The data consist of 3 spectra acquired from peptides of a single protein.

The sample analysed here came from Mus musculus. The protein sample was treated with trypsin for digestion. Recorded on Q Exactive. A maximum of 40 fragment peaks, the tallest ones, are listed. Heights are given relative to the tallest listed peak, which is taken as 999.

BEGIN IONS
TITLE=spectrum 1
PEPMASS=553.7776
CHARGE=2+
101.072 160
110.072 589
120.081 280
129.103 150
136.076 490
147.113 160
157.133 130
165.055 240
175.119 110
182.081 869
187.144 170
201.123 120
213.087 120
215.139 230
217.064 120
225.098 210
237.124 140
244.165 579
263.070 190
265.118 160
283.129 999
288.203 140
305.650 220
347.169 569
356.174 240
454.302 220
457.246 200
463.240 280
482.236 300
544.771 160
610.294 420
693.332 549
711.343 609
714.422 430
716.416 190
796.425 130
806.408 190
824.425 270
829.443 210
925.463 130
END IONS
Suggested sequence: HSSGLQTLTY - 0.99
Peaks accounted for: 101.072 -> imm Q, 110.072 -> imm H, 136.076 -> imm Y, 182.081 -> y1, 187.144 -> internal-TL-CO, 215.139 -> internal-TL, 225.098 -> b2, 265.118 -> y2-H2O, 283.129 -> y2, 305.650 -> b6++, 347.169 -> b7-H2O++, 356.174 -> b7++, 463.240 -> b9++, 482.236 -> b5, 544.771 -> prec-H2O++, 610.294 -> b6, 693.332 -> b7-H2O, 711.343 -> b7, 796.425 -> a8, 806.408 -> b8-H2O, 824.425 -> b8

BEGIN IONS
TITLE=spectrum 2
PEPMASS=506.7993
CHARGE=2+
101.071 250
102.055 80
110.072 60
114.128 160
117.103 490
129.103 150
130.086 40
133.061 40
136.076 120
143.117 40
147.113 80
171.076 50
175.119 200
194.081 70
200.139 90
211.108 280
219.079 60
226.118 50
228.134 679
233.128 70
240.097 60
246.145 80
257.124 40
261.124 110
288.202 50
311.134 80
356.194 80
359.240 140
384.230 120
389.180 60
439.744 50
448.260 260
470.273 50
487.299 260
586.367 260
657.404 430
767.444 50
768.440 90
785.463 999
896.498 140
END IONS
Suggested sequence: VQQAVQALR - 0.99
Peaks accounted for: 101.071 -> imm Q, 175.119 -> y1, 200.139 -> a2, 211.108 -> b2-NH3, 228.134 -> b2, 257.124 -> internal-QQ, 288.202 -> y2, 356.194 -> b3, 359.240 -> y3, 470.273 -> y4-NH3, 487.299 -> y4, 586.367 -> y5, 657.404 -> y6, 768.440 -> y7-NH3, 785.463 -> y7, 896.498 -> y8-NH3

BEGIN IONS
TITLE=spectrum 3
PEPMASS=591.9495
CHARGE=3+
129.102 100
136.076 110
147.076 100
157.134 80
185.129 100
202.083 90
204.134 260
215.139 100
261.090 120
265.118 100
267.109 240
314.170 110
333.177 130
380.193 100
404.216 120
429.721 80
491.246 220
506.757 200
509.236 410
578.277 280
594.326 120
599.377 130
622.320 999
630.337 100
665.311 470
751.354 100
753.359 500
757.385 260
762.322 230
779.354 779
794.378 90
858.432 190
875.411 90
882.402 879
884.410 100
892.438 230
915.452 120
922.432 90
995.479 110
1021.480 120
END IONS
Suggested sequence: HELELMELNSSSAEGK - 0.99
Peaks accounted for: 129.102 -> y1-H2O, 202.083 -> internal-NS, 204.134 -> y2, 261.090 -> internal-ME, 267.109 -> b2, 333.177 -> y3, 380.193 -> b3, 404.216 -> y4, 491.246 -> y5, 509.236 -> b4, 578.277 -> y6, 594.326 -> a5, 622.320 -> b5, 665.311 -> y7, 753.359 -> b6, 762.322 -> y8-NH3, 779.354 -> y8, 875.411 -> y9-NH3, 882.402 -> b7, 892.438 -> y9, 995.479 -> b8, 1021.480 -> y10

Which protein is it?
Voltage-gated potassium channel regulatory subunit KCNF1 (Kcnf1, Q7TSH7).

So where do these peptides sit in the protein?
VQQAVQALR (285-293), HSSGLQTLTY (306-315), HELELMELNSSSAEGK (425-440).

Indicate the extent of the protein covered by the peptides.
Coverage = 35/493 residues = 7%.